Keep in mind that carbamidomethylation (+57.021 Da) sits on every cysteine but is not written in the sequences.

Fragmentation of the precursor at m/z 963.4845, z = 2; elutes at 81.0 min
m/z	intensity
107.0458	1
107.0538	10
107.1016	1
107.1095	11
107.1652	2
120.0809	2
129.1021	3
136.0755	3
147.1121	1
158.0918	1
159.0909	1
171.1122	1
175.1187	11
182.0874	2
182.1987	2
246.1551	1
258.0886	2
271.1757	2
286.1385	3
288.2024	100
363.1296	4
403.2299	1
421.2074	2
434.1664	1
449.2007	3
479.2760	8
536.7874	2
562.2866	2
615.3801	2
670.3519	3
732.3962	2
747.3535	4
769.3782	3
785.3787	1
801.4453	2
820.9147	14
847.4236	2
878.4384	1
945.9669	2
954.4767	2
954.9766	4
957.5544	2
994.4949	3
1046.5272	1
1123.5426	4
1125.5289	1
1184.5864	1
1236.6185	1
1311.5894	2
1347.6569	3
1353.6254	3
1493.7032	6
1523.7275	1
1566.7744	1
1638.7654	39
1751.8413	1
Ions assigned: 175.1187 is y1; 288.2024 is y2; 403.2299 is y3; 615.3801 is y5; 801.4453 is y7; 957.5544 is y8; 479.2760 is y8^2; 536.7874 is y9^2; 820.9147 is y13^2; 878.4384 is y14^2; 171.1122 is b2; 286.1385 is b3; 449.2007 is b4; 562.2866 is b5; 1125.5289 is b9; 1311.5894 is b11; 1523.7275 is b13; 1638.7654 is b14; 1751.8413 is b15; 158.0918 is y1-NH3; 271.1757 is y2-NH3; 1184.5864 is y10-NH3; 1347.6569 is y11-NH3; 421.2074 is a4; 954.4767 is p-H2O^2; 954.9766 is p-NH3^2; 136.0755 is imm(Y)
Top candidate: GLDYIYEDRGEVLDIR, 99%
PTMs: none; Theoretical neutral mass: 1924.9531 Da; Precursor error: +0.7 ppm; Share of listed intensity explained: 73%; Bonds covered: 11 of 15; Taxon: Marchantia polymorpha; Precursor neutral mass: 1924.954 Da; Order not shown by the fragments: G1-L2, Y6-E7, G10-E11, V12-L13

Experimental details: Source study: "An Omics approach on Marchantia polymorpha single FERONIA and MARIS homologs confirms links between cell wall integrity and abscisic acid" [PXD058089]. Derived from Marchantia polymorpha. Conditions of this sample: run type: fraction series; material: thallus with rhizoids; pooled conditions: Tak-1, Tak-2, Mpfer-1, Mpmri-1; extract: strong cation exchange fractionation; fraction: SCX fraction 8. Digestion was done with trypsin. Fragment spectra were generated by HCD and measured on Q Exactive Plus.